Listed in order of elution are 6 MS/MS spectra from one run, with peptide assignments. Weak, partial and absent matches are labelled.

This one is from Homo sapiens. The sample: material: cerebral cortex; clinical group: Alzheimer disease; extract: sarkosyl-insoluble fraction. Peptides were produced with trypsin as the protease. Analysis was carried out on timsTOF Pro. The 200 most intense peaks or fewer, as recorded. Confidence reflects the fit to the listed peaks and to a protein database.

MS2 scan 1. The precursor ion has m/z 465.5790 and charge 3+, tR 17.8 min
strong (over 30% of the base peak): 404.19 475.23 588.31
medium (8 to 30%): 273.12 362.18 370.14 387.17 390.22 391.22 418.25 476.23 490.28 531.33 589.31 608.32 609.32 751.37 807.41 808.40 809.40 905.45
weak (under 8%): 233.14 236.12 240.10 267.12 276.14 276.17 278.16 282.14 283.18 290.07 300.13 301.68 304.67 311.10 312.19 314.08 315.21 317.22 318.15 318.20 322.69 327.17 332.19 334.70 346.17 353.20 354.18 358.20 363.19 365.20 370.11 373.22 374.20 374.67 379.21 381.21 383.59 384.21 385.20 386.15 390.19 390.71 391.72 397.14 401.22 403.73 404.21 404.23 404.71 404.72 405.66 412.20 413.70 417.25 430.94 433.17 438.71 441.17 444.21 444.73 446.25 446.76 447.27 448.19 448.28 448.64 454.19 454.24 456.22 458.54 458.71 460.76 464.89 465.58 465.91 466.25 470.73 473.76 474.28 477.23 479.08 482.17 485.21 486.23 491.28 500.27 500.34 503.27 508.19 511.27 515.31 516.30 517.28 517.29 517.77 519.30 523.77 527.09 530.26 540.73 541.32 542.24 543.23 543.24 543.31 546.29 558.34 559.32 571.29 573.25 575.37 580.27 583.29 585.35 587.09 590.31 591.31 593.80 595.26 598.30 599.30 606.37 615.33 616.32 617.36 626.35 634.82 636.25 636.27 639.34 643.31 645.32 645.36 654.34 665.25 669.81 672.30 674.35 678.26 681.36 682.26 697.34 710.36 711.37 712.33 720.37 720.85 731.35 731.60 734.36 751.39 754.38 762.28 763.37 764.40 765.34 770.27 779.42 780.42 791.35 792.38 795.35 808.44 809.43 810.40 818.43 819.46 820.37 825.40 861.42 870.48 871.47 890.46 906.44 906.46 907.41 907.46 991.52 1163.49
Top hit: [Glu->pyro-Glu]-EIHKPGYLANDR 70%
Assigned peaks: 273.12 is y(2)-NH3, 283.18 is internal KPG, 362.18 is b(3), 363.19 is b(3) isotope, 387.17 is y(3)-NH3, 404.19 is y(3), 404.21 is b(7)++, 404.71 is b(7)++ isotope, 460.76 is b(8)++, 465.58 is precursor+++, 465.91 is precursor+++ isotope, 466.25 is precursor+++ 2nd isotope, 475.23 is y(4), 476.23 is y(4) isotope, 490.28 is b(4), 491.28 is b(4) isotope, 517.28 is y(9)++, 571.29 is y(5)-NH3, 588.31 is y(5), 589.31 is y(5) isotope, 626.35 is b(6)-H2O, 734.36 is y(6)-NH3, 751.37 is y(6), 779.42 is a(7), 780.42 is a(7) isotope, 791.35 is y(7)-NH3, 807.41 is b(7), 808.40 is y(7), 809.40 is y(7) isotope, 810.40 is y(7) 2nd isotope, 905.45 is y(8)

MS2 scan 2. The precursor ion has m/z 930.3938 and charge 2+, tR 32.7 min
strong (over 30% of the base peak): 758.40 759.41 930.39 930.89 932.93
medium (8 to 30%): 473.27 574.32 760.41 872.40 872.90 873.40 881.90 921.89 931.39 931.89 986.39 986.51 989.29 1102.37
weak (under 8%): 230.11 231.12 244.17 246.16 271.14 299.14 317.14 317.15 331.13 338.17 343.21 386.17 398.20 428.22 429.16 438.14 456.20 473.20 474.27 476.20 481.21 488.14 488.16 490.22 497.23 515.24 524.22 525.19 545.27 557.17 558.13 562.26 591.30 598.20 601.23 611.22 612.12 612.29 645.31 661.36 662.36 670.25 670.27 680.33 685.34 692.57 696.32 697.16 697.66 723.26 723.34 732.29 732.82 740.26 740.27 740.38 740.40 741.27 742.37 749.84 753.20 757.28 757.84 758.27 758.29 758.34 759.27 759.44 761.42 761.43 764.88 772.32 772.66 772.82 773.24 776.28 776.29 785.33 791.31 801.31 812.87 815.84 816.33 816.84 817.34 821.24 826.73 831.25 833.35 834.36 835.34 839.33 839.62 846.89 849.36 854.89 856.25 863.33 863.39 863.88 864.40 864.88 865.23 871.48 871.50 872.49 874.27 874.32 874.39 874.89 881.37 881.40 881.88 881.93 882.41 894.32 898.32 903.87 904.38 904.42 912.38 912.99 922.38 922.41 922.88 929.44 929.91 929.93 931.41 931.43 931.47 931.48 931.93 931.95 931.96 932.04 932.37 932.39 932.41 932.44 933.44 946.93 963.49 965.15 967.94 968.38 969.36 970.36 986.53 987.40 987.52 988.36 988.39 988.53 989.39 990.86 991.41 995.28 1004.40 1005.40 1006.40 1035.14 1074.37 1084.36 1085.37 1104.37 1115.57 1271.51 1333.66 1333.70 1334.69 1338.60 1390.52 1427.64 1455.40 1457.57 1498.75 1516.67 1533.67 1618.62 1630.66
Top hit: TQSS[Phospho]SC[Propionamide]EDLPSTTQPK 55% or TQSSS[Phospho]C[Propionamide]EDLPSTTQPK 45%
Positional isomers that this scan does not fully resolve.
Assigned peaks for the first candidate: 230.11 is b(2), 244.17 is y(2), 299.14 is b(3)-H2O, 317.14 is b(3), 386.17 is b(4)-H3PO4, 428.22 is internal TTQP, 473.20 is b(5)-H3PO4, 473.27 is y(4), 574.32 is y(5), 645.31 is y(11)++, 661.36 is y(6), 662.36 is y(6) isotope, 723.34 is y(13)-H3PO4++, 740.40 is y(7)-H2O, 758.40 is y(7), 759.41 is y(7) isotope, 760.41 is y(7) 2nd isotope, 761.42 is y(7) 3rd isotope, 772.32 is y(13)++, 772.82 is y(13)++ isotope, 776.28 is b(7)-H3PO4, 815.84 is y(14)++, 816.33 is y(14)++ isotope, 816.84 is y(14)++ 2nd isotope, 817.34 is y(14)++ 3rd isotope, 856.25 is b(7)-H2O, 871.48 is y(8), 872.49 is y(8) isotope, 874.27 is b(7), 881.40 is precursor-H3PO4++, 881.90 is precursor-H3PO4++ isotope, 882.41 is precursor-H3PO4++ 2nd isotope, 921.89 is precursor-NH3++, 930.39 is precursor++, 930.89 is precursor++ isotope, 931.39 is precursor++ 2nd isotope, 986.51 is y(9), 989.29 is b(8), 1004.40 is b(9)-H3PO4, 1005.40 is b(9)-H3PO4 isotope, 1006.40 is b(9)-H3PO4 2nd isotope, 1084.36 is b(9)-H2O, 1085.37 is b(9)-H2O isotope, 1102.37 is b(9), 1115.57 is y(10), 1630.66 is y(14)

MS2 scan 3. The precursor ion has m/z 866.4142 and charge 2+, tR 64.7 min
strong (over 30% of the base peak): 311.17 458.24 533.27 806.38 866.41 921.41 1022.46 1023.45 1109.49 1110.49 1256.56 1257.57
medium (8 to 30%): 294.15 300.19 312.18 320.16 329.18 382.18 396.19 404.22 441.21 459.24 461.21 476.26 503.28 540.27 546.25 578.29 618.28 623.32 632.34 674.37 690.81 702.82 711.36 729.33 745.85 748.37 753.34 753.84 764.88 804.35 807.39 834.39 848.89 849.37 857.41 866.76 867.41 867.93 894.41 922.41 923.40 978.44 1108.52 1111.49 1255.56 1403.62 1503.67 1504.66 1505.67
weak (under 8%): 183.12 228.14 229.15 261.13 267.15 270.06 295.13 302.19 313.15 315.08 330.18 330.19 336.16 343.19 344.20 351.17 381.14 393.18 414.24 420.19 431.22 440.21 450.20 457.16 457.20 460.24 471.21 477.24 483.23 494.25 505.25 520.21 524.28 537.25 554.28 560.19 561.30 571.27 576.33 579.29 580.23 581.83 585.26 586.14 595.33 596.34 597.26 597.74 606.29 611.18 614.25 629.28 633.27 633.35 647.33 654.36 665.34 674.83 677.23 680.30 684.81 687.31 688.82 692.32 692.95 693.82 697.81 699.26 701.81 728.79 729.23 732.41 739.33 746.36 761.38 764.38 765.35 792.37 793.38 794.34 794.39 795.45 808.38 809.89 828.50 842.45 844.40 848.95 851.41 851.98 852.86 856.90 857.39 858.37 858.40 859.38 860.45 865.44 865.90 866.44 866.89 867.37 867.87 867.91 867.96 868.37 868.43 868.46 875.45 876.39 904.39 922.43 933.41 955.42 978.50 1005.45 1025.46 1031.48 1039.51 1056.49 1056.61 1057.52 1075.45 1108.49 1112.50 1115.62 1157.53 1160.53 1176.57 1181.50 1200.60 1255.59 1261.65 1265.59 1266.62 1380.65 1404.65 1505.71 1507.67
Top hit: NITFFSTN[Deamidated]C[Propionamide]VEGTAR 99%
Molecular formula: C74H114N20O26S
Precursor mass error: +11.8 ppm
Explained intensity: 39%
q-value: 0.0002
Assigned peaks: 228.14 is b(2), 311.17 is b(3)-H2O, 312.18 is b(3)-H2O isotope, 329.18 is b(3), 330.18 is y(3)-NH3, 336.16 is internal FST, 396.19 is internal TFF, 404.22 is y(4), 458.24 is b(4)-H2O, 461.21 is y(8)++, 476.26 is b(4), 483.23 is internal TFFS, 533.27 is y(5), 546.25 is y(10)-H2O++, 595.33 is a(5), 606.29 is b(5)-NH3, 623.32 is b(5), 632.34 is y(6), 793.38 is b(7)-H2O, 806.38 is y(7), 857.41 is precursor-H2O++, 904.39 is y(8)-NH3, 921.41 is y(8), 922.41 is y(8) isotope, 1005.45 is y(9)-NH3, 1022.46 is y(9), 1109.49 is y(10), 1110.49 is y(10) isotope, 1111.49 is y(10) 2nd isotope, 1112.50 is y(10) 3rd isotope, 1256.56 is y(11), 1257.57 is y(11) isotope, 1403.62 is y(12), 1504.66 is y(13), 1505.67 is y(13) isotope

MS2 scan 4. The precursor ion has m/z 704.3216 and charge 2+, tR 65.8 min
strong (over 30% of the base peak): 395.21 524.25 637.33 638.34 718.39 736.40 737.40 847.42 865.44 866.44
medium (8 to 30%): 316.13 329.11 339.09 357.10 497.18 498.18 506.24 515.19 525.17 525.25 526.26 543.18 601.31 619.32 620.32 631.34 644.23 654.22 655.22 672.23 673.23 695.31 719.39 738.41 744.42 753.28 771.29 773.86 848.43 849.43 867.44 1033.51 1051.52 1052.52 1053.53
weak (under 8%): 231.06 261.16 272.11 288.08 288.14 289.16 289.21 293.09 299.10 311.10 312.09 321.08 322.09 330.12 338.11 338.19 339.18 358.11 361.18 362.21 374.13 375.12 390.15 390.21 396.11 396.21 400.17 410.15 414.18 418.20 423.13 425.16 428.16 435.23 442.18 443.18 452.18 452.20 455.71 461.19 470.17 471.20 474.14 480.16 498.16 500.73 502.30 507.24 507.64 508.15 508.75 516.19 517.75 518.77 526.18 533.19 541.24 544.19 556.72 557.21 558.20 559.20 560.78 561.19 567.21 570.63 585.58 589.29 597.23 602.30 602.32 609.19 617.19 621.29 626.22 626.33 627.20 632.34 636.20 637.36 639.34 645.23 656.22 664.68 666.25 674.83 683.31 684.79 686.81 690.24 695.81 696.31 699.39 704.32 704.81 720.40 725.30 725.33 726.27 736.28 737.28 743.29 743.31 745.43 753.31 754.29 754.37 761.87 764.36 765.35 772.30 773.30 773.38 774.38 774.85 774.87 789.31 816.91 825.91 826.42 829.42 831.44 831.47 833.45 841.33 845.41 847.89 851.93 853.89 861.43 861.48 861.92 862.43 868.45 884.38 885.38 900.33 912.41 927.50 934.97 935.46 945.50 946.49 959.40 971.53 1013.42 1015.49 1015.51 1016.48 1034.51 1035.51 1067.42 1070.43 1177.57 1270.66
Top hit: DDGS[Dehydrated]WEVIEGYR 75% or DDGSWE[Dehydrated]VIEGYR 10%
Positional isomers that this scan does not fully resolve.
Assigned peaks for the first candidate: 231.06 is b(2), 288.08 is b(3), 288.14 is internal WE-CO, 316.13 is internal WE, 329.11 is a(4), 330.12 is a(4) isotope, 339.09 is b(4)-H2O, 357.10 is b(4), 358.11 is b(4) isotope, 395.21 is y(3), 396.21 is y(3) isotope, 428.16 is internal DGS[Dehydrated]W, 506.24 is y(4)-H2O, 507.24 is y(4)-H2O isotope, 515.19 is a(5), 516.19 is a(5) isotope, 517.75 is y(8)-NH3++, 524.25 is y(4), 525.17 is b(5)-H2O, 525.25 is y(4) isotope, 526.18 is b(5)-H2O isotope, 526.26 is y(4) 2nd isotope, 543.18 is b(5), 544.19 is b(5) isotope, 560.78 is y(9)++, 589.29 is y(10)++, 619.32 is y(5)-H2O, 620.32 is y(5)-H2O isotope, 637.33 is y(5), 638.34 is y(5) isotope, 639.34 is y(5) 2nd isotope, 644.23 is a(6), 645.23 is a(6) isotope, 654.22 is b(6)-H2O, 655.22 is b(6)-H2O isotope, 656.22 is b(6)-H2O 2nd isotope, 672.23 is b(6), 673.23 is b(6) isotope, 695.31 is precursor-H2O++, 695.81 is precursor-H2O++ isotope, 696.31 is precursor-H2O++ 2nd isotope, 704.32 is precursor++, 704.81 is precursor++ isotope, 718.39 is y(6)-H2O, 719.39 is y(6)-H2O isotope, 720.40 is y(6)-H2O 2nd isotope, 736.40 is y(6), 737.40 is y(6) isotope, 738.41 is y(6) 2nd isotope, 753.28 is b(7)-H2O, 754.29 is b(7)-H2O isotope, 771.29 is b(7), 772.30 is b(7) isotope, 865.44 is y(7), 866.44 is y(7) isotope, 867.44 is y(7) 2nd isotope, 868.45 is y(7) 3rd isotope, 884.38 is b(8), 885.38 is b(8) isotope, 1013.42 is b(9), 1033.51 is y(8)-H2O, 1034.51 is y(8)-H2O isotope, 1035.51 is y(8)-H2O 2nd isotope, 1051.52 is y(8), 1052.52 is y(8) isotope, 1053.53 is y(8) 2nd isotope, 1177.57 is y(10)

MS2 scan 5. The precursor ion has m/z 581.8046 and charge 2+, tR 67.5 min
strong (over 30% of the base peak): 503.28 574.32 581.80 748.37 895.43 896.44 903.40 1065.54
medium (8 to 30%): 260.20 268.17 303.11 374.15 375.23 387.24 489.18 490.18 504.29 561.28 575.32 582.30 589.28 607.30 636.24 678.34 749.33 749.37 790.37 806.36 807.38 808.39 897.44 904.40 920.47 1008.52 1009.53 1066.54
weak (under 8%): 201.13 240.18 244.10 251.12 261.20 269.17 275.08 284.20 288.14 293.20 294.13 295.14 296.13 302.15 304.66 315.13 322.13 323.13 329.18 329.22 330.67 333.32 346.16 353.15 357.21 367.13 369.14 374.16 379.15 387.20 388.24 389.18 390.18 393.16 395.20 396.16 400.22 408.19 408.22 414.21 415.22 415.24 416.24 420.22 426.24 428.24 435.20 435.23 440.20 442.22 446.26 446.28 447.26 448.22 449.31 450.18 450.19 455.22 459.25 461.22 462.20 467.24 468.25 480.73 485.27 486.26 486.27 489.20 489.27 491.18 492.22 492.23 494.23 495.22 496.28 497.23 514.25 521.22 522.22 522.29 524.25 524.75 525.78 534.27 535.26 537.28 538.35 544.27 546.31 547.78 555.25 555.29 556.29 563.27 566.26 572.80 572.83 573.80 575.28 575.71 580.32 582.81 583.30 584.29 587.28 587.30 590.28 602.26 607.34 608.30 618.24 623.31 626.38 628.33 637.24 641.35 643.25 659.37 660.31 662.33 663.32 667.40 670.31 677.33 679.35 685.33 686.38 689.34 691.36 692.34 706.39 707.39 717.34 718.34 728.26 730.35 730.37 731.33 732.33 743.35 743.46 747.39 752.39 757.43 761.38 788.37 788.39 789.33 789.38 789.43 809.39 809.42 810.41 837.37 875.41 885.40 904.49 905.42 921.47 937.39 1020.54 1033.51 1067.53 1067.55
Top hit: PGIFC[Propionamide]AGADLK 99%
Molecular formula: C52H83N13O15S
Precursor mass error: +8.1 ppm
Explained intensity: 59%
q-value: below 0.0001
Assigned peaks: 244.10 is internal GAD, 260.20 is y(2), 261.20 is y(2) isotope, 268.17 is b(3), 303.11 is internal C[Propionamide]AG, 315.13 is internal AGAD, 357.21 is y(3)-H2O, 374.15 is internal C[Propionamide]AGA, 375.23 is y(3), 393.16 is internal FC[Propionamide]A, 415.24 is b(4), 435.20 is internal IFC[Propionamide], 446.26 is y(4), 447.26 is y(4) isotope, 448.22 is y(8)++, 450.18 is internal FC[Propionamide]AG, 485.27 is y(5)-H2O, 486.26 is y(5)-NH3, 486.27 is y(5)-H2O isotope, 492.23 is internal GIFC[Propionamide], 503.28 is y(5), 504.29 is y(5) isotope, 561.28 is a(5), 572.80 is precursor-H2O++, 574.32 is y(6), 575.32 is y(6) isotope, 581.80 is precursor++, 582.30 is precursor++ isotope, 589.28 is b(5), 660.31 is b(6), 717.34 is b(7), 730.35 is y(7)-H2O, 731.33 is y(7)-NH3, 732.33 is y(7)-NH3 isotope, 748.37 is y(7), 749.37 is y(7) isotope, 788.39 is b(8), 875.41 is a(9), 885.40 is b(9)-H2O, 895.43 is y(8), 896.44 is y(8) isotope, 897.44 is y(8) 2nd isotope, 903.40 is b(9), 904.40 is b(9) isotope, 1008.52 is y(9), 1009.53 is y(9) isotope, 1065.54 is y(10), 1066.54 is y(10) isotope, 1067.55 is y(10) 2nd isotope

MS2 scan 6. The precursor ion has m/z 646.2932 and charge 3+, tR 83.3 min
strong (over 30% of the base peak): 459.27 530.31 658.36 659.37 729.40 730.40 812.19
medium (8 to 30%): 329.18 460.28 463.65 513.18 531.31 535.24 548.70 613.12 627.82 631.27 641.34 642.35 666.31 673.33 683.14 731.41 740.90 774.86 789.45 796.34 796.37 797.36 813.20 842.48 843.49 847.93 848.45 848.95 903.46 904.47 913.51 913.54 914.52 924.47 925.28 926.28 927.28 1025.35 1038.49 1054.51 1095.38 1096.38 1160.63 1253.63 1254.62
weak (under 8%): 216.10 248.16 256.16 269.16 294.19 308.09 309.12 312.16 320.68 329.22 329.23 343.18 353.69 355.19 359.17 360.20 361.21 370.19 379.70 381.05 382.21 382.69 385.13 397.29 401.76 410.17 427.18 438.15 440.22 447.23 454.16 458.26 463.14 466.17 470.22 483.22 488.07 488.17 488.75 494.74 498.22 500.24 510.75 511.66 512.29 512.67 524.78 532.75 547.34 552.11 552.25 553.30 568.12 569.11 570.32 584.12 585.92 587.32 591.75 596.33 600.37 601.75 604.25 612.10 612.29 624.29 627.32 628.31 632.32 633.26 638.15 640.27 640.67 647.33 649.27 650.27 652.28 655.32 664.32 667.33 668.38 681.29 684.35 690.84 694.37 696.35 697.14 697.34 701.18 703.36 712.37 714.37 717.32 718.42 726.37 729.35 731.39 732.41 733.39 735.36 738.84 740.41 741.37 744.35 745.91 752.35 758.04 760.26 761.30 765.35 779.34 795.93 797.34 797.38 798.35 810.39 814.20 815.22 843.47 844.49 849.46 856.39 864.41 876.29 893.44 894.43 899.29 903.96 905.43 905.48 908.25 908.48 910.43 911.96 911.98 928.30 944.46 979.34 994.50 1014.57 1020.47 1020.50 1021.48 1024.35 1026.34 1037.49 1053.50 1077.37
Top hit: NEEDAAELVALAQAVNAR, carrying an iron(III) ion in place of three protons (+52.911 Da) at an undetermined site 90%
Assigned peaks: 343.18 is y(3)-NH3, 360.20 is y(3), 459.27 is y(4), 530.31 is y(5), 531.31 is y(5) isotope, 641.34 is y(6)-NH3, 642.35 is y(6)-NH3 isotope, 658.36 is y(6), 659.37 is y(6) isotope, 683.14 is b(6), 712.37 is y(7)-NH3, 729.40 is y(7), 730.40 is y(7) isotope, 731.41 is y(7) 2nd isotope, 812.19 is b(7), 813.20 is b(7) isotope, 814.20 is b(7) 2nd isotope, 842.48 is y(8), 908.25 is b(8)-NH3, 913.51 is y(9), 914.52 is y(9) isotope, 925.28 is b(8), 926.28 is b(8) isotope, 927.28 is b(8) 2nd isotope, 1024.35 is b(9), 1077.37 is b(10)-H2O, 1095.38 is b(10), 1096.38 is b(10) isotope